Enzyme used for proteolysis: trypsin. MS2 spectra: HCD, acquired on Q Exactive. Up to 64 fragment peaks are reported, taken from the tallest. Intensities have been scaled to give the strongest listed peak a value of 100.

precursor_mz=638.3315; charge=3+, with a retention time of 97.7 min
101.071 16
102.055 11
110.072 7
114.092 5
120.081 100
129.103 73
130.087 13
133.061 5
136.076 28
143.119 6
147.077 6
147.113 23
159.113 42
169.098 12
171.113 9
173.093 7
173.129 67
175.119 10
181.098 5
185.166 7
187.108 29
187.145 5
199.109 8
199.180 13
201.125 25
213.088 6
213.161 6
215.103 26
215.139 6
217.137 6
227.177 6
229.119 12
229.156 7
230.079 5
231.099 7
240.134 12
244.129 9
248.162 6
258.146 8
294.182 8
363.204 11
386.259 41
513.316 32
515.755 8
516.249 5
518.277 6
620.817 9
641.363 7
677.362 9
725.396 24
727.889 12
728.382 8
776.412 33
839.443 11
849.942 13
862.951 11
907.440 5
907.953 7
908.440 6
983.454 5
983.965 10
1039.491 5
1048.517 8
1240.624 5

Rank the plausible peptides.
VDFPTLGSEKNPDLRPQ
Estimated probability: 99%

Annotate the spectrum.
y1 +Q (147.08); y2 +P (244.13); y4 +LR (513.32); y6 +PD (725.40); y6++ (363.20); y7 +N (839.44); y11 (1240.62); y11++ (620.82); y12++ +L (677.36); y13++ +T (727.89); y14++ +P (776.41); y15++ +F (849.94); b2 +VD (215.10); a2 (187.11); int LGS-H2O (240.13); int LGS (258.15); Imm-Q (101.07); Imm-E (102.06); Imm-F (120.08)